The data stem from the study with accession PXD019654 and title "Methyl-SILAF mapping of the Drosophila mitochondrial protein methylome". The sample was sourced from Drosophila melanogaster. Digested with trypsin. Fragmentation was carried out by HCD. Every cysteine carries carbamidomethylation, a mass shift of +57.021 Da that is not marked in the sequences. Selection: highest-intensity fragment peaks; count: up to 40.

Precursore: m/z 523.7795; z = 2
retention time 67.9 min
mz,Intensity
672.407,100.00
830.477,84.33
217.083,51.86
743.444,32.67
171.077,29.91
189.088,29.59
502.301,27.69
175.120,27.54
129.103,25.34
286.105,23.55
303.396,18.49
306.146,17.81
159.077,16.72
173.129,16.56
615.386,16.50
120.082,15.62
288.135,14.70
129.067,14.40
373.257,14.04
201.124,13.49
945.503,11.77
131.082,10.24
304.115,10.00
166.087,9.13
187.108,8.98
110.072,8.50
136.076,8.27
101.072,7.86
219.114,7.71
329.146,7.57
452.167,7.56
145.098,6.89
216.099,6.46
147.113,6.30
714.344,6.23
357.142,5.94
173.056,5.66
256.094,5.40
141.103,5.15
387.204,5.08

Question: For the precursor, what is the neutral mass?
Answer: Multiplying (m/z − 1.00728) by 2 gives a neutral mass of 1045.544 Da.

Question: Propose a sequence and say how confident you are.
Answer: TDSAGLEVVR 99%

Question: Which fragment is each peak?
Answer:
101.072	internal-AG-CO
129.067	internal-AG
131.082	internal-SA-CO
159.077	internal-SA
175.120	y1
189.088	a2
216.099	internal-SAG
217.083	b2
286.105	b3-H2O
304.115	b3
357.142	b4-H2O
373.257	y3
502.301	y4
615.386	y5
672.407	y6
743.444	y7
830.477	y8
945.503	y9

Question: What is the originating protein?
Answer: alanine transaminase (Alat, Q9VYD9), residues 204 to 213.